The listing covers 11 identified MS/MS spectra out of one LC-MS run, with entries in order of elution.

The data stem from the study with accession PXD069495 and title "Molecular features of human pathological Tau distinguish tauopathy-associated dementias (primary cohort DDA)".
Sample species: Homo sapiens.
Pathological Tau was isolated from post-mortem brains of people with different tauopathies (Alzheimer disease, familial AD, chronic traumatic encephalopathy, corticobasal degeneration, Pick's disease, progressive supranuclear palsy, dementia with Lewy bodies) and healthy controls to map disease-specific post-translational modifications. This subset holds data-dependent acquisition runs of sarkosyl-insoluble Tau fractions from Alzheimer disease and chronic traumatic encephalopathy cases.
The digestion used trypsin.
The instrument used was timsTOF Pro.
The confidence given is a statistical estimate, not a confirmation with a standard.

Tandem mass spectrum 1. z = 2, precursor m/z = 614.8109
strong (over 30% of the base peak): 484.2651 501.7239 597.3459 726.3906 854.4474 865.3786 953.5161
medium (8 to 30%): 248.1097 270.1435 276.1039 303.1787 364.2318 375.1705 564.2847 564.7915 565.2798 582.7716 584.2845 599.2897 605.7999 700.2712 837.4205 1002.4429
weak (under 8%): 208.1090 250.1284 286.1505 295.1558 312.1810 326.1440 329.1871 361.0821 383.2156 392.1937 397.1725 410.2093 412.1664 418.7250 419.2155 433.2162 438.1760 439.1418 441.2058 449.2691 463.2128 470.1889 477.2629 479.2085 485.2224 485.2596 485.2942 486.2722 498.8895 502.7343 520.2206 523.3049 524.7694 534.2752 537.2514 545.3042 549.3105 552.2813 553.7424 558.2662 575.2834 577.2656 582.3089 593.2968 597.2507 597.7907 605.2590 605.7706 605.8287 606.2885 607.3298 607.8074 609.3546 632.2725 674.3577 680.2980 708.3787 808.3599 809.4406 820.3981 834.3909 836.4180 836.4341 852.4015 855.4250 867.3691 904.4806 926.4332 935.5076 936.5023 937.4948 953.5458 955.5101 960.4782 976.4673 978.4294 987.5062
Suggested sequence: TC[Propionamide]VQEITAHR (firm, 99%)
Monoisotopic mass: 1227.6030 Da
Explained peaks: 248.11 a2, 276.10 b2, 295.16 y2-NH3, 312.18 y2, 375.17 b3, 383.22 y3, 418.73 y7-H2O(2+), 419.22 y7-NH3(2+), 477.26 y8(2+), 484.27 y4, 485.22 b4-H2O, 564.28 y9(2+), 564.79 y9(2+)+i, 597.35 y5, 605.80 prec-H2O(2+), 606.29 prec-NH3(2+), 632.27 b5, 708.38 y6-H2O, 726.39 y6, 836.43 y7-H2O, 837.42 y7-NH3, 854.45 y7, 935.51 y8-H2O, 936.50 y8-NH3, 953.52 y8

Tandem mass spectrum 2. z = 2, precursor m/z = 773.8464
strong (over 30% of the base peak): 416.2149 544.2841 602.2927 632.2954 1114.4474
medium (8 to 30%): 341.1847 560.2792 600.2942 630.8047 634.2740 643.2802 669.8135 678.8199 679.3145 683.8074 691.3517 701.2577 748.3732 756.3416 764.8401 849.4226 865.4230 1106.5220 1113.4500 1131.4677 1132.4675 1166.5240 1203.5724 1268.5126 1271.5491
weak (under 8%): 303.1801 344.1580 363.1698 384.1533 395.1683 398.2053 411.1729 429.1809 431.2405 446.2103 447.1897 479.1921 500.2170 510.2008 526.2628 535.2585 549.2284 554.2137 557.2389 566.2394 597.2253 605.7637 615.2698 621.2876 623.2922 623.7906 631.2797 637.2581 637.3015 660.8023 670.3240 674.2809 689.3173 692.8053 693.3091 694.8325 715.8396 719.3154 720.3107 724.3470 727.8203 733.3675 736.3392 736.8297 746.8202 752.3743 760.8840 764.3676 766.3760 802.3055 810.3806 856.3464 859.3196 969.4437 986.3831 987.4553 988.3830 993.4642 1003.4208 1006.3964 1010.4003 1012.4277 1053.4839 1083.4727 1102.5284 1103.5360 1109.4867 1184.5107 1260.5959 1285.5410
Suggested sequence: QFSTASDHEQPGVSG (firm, 99%)
Monoisotopic mass: 1545.6696 Da
Explained peaks: 341.18 int. PGVS, 363.17 b3, 395.17 int. HEQ, 398.21 y5-H2O, 416.21 y5, 429.18 b8-NH3(2+), 446.21 b4-H2O, 447.19 b4-NH3, 526.26 y6-H2O, 535.26 b5, 557.24 b10-H2O(2+), 566.24 b10(2+), 605.76 b11-H2O(2+), 634.27 b12-H2O(2+), 643.28 b12(2+), 683.81 b13-H2O(2+), 692.81 b13(2+), 693.31 b13(2+)+i, 727.82 b14-NH3(2+), 736.34 b14(2+), 764.84 prec-H2O(2+), 810.38 y8, 856.35 b8-H2O, 986.38 b9-NH3, 1003.42 b9, 1012.43 y10, 1083.47 y11, 1113.45 b10-H2O, 1114.45 b10-NH3, 1131.47 b10, 1132.47 b10+i, 1166.52 y12-H2O, 1184.51 y12, 1268.51 b12-NH3, 1271.55 y13, 1285.54 b12

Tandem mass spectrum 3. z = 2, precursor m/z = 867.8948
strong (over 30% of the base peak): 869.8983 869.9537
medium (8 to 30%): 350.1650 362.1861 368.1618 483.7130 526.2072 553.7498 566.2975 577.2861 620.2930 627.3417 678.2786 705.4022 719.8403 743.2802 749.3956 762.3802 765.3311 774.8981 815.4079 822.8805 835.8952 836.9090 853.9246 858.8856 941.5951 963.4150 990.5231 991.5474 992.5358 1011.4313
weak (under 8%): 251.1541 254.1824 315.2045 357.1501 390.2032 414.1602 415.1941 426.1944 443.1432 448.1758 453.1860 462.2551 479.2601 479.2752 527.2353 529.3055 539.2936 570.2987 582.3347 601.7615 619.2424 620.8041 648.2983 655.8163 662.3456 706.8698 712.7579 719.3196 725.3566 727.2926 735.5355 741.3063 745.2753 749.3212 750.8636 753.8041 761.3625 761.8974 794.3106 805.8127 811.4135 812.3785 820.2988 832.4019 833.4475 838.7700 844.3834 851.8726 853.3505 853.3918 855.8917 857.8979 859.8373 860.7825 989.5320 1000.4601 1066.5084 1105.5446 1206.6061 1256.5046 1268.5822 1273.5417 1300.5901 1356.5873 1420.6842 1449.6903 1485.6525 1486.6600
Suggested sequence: HLEVSSASM[Oxidation]AEDLC[Propionamide]R (good, 90%)
Monoisotopic mass: 1733.7713 Da
Explained peaks: 251.15 b2, 362.19 b3-H2O, 462.26 y3, 479.26 b4, 566.30 b5, 577.29 y4, 811.41 b8, 835.90 prec-CH4SO(2+), 858.89 prec-H2O(2+), 1011.43 y8, 1256.50 y11, 1273.54 b12

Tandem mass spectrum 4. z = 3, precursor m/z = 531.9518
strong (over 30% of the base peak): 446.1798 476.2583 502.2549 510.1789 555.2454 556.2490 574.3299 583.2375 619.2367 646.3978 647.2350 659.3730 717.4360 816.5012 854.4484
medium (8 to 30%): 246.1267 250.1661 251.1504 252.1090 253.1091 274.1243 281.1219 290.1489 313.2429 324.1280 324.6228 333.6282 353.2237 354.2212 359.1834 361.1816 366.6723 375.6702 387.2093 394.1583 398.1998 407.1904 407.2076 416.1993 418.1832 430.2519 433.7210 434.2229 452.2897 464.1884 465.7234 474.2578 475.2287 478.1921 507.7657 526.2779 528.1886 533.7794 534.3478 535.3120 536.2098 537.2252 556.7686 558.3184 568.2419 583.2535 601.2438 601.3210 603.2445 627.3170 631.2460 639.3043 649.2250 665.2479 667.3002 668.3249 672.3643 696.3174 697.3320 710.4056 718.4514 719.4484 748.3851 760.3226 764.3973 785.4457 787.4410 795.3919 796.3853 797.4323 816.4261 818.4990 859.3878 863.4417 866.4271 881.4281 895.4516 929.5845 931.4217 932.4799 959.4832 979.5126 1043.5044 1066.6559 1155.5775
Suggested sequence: EM[Oxidation]GGHHIVALC[Propionamide]VLK (good, 90%)
Monoisotopic mass: 1592.8167 Da
Explained peaks: 252.11 int. GGH, 387.21 int. LC[Propionamide]V, 464.19 b5-CH4SO, 465.72 b9-H2O(2+), 510.18 b5-H2O, 526.28 prec-NH3(3+), 528.19 b5, 646.40 y5, 647.24 b6-H2O, 659.37 y12(2+), 665.25 b6, 717.44 y6, 760.32 b7-H2O, 816.50 y7, 859.39 b8-H2O, 929.58 y8, 1043.50 b10-H2O, 1066.66 y9

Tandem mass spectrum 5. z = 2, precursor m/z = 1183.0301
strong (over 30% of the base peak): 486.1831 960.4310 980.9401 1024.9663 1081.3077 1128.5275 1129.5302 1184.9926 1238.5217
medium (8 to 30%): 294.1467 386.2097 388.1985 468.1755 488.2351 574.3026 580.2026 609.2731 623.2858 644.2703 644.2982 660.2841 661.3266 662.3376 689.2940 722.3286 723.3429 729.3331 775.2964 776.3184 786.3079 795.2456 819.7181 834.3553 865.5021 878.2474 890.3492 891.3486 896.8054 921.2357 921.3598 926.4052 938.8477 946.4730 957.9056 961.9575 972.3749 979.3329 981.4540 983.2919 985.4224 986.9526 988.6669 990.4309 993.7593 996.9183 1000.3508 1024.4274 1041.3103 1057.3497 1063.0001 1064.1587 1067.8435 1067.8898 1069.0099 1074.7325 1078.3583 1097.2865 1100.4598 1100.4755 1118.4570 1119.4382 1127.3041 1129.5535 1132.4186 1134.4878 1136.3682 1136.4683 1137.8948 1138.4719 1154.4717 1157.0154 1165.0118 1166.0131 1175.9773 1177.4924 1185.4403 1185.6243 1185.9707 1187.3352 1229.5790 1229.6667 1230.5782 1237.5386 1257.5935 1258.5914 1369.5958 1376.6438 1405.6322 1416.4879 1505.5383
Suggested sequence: ETSSPGTDDVFTPAPSDSPSSQR (good, 90%)
Monoisotopic mass: 2364.0353 Da
Explained peaks: 486.18 int. PGTDD, 574.30 y5, 644.30 y6-NH3, 660.28 b7, 661.33 y6, 775.30 b8, 890.35 b9, 891.35 b9+i, 960.43 y9, 980.94 y19(2+), 1118.46 b11-H2O, 1128.53 y11, 1129.53 y11+i, 1136.47 b11, 1229.58 y12, 1237.54 b12, 1376.64 y13, 1405.63 b14

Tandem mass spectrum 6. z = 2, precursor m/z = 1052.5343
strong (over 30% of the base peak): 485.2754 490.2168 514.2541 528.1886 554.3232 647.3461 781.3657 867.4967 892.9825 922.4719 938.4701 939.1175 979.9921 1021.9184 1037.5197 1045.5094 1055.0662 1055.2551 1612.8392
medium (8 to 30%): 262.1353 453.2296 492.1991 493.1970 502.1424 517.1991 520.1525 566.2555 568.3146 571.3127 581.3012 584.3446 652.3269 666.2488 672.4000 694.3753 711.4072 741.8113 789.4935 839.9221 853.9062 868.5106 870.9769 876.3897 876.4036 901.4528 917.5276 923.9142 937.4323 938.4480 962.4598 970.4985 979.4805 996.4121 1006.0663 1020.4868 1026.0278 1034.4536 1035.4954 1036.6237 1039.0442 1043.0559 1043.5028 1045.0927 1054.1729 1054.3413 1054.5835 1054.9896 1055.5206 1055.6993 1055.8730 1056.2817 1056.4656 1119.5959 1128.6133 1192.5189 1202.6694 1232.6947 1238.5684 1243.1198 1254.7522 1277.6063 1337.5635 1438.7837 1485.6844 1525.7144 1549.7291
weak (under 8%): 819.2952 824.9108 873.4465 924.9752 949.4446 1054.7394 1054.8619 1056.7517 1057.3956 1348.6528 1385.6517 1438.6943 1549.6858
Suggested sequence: IDGNLVVRPYTPISSDDDK (good, 90%)
Monoisotopic mass: 2103.0484 Da
Explained peaks: 262.14 y2, 492.20 y4, 666.25 y6, 694.38 b7-NH3, 711.41 b7, 867.50 b8, 876.39 y8, 901.45 y16-NH3(2+), 938.47 y17(2+), 979.48 b18(2+), 1043.50 prec-H2O(2+), 1438.78 b13, 1612.84 b15

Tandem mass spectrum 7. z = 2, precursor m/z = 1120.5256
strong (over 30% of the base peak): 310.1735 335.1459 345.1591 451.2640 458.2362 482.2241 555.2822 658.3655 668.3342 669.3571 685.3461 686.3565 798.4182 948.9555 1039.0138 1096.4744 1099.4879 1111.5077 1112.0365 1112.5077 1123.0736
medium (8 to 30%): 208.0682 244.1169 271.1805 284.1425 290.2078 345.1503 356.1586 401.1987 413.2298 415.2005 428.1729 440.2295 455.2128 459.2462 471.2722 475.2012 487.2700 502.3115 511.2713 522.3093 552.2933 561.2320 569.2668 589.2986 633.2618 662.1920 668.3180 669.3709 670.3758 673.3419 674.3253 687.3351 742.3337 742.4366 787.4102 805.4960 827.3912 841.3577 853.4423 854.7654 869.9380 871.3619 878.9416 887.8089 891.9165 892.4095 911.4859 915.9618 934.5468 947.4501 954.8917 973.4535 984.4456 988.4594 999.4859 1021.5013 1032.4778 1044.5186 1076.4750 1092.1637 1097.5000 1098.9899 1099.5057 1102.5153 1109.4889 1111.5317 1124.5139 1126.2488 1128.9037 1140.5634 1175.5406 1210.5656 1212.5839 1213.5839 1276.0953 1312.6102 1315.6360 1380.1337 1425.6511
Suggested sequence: WGTIEVENTTHC[Propionamide]EFAYLR (firm, 99%)
Monoisotopic mass: 2239.0368 Da
Explained peaks: 271.18 y2-NH3, 345.16 b3, 440.23 b4-H2O, 451.26 y3, 458.24 b4, 522.31 y4, 569.27 b5-H2O, 668.33 b6-H2O, 669.37 y5, 686.36 b6, 798.42 y6, 827.39 y13(2+), 891.92 y14(2+), 1111.53 prec-H2O(2+), 1112.04 prec-H2O(2+)+i, 1210.57 y9, 1425.65 y11

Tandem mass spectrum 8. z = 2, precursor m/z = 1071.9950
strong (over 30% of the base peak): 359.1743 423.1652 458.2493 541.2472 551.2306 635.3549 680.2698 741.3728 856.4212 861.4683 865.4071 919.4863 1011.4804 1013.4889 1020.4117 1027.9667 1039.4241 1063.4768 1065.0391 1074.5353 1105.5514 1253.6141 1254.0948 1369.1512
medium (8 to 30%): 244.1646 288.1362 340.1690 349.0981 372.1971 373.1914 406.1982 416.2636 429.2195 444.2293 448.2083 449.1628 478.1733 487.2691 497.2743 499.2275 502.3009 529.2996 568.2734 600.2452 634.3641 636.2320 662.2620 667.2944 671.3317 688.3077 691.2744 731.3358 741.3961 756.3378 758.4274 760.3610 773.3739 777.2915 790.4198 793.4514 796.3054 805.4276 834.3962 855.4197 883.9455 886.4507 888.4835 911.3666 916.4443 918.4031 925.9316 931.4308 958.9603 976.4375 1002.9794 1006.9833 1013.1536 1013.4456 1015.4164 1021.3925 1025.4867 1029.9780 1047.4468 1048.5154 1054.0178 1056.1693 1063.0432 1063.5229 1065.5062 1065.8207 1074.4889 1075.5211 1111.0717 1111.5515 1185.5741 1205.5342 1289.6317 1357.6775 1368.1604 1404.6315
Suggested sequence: MYGAQEDGSVGEGDLSC[Propionamide]ILK (good, 90%)
Monoisotopic mass: 2141.9609 Da
Explained peaks: 423.17 b4, 551.23 b5, 634.36 y5, 662.26 b6-H2O, 680.27 b6, 777.29 b7-H2O, 919.49 y8, 1020.41 b10-H2O, 1021.39 b10-NH3, 1048.52 y9, 1063.48 prec-NH3(2+), 1105.55 y10
Probable second peptide in the scan: C[Propionamide]IAVGESDGSIWNPDGIDPK (2+), giving 244.16 y2, 288.14 b2, 359.17 b3, 529.30 y5, 731.34 b7, 741.37 y7, 855.42 y8

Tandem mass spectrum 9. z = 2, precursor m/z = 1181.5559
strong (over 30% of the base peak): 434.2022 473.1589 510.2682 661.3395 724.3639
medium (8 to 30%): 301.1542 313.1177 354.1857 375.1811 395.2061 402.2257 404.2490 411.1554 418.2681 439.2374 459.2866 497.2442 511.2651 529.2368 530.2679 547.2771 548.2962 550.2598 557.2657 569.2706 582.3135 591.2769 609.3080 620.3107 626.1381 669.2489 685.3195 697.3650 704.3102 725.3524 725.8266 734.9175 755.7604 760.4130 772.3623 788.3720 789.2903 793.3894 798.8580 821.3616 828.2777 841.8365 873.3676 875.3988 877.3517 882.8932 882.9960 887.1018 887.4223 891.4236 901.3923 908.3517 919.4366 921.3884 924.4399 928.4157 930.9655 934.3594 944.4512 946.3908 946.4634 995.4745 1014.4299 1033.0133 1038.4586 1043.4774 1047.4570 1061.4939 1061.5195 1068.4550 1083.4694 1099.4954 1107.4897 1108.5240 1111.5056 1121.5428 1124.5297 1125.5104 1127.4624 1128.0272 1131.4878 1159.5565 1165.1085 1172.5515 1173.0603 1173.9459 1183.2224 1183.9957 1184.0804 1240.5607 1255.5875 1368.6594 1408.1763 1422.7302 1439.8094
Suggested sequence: QSFAIGGSGSSYIYGYVDATYR (good, 90%)
Monoisotopic mass: 2361.0913 Da
Explained peaks: 434.20 b4, 439.24 y3, 510.27 y4, 530.27 b5-NH3, 547.28 b5, 661.34 b7, 724.36 y6, 788.37 b9-NH3, 798.86 y14-H2O(2+), 875.40 b10-NH3, 887.42 y7, 944.45 y8, 1107.49 y9, 1108.52 y21-H2O(2+), 1172.55 prec-H2O(2+), 1173.06 prec-NH3(2+), 1255.59 b13

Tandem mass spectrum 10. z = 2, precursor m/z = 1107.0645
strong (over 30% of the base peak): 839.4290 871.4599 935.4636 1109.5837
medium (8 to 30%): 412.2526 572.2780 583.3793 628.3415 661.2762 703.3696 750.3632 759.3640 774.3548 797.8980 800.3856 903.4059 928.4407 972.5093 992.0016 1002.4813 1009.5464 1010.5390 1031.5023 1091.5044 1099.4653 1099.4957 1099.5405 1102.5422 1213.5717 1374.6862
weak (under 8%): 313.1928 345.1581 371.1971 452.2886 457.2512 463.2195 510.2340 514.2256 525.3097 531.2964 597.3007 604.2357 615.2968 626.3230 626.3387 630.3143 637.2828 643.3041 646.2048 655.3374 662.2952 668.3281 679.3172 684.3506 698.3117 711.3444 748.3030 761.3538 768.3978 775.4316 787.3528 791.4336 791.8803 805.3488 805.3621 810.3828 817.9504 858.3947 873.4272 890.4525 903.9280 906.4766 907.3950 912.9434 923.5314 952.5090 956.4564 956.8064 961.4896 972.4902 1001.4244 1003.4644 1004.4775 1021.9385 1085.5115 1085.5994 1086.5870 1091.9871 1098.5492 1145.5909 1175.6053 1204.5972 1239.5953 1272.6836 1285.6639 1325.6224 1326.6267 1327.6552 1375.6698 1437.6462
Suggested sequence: VMLPGQC[Propionamide]QYLGLPVADYFK (firm, 99%)
Monoisotopic mass: 2212.1061 Da
Explained peaks: 457.25 y3, 572.28 y4, 626.34 b6, 643.30 y5, 800.39 b7, 839.43 y7, 928.44 b8, 935.46 y16(2+), 952.51 y8, 992.00 y17(2+), 1009.55 y9, 1091.50 b9, 1098.55 prec-NH3(2+), 1204.60 b10, 1285.66 y11, 1374.69 b12

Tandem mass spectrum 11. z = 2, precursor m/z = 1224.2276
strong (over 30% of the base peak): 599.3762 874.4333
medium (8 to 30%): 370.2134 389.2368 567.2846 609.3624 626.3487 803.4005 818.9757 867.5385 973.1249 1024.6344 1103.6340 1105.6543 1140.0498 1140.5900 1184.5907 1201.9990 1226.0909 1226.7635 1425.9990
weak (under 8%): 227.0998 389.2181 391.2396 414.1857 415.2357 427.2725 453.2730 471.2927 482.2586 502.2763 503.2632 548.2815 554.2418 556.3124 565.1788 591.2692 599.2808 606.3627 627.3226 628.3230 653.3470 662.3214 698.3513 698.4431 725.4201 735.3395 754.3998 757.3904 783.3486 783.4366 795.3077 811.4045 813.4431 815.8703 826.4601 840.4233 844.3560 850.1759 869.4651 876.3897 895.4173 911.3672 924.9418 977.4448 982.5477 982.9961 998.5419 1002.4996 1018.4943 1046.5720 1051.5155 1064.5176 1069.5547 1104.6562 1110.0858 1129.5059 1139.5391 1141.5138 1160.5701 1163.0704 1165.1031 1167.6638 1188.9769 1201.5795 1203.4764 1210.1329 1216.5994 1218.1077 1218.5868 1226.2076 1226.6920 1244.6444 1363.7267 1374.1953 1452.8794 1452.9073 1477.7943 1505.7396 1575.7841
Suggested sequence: IKPSTLQVENISIGGVLVPLELK (good, 90%)
Monoisotopic mass: 2446.4411 Da
Explained peaks: 389.24 y3, 453.27 int. PLEL, 599.38 y5, 626.35 int. PSTLQV, 698.44 y6, 818.98 b16(2+), 867.54 b8, 1024.63 y10, 1103.63 y21(2+), 1167.66 y22(2+)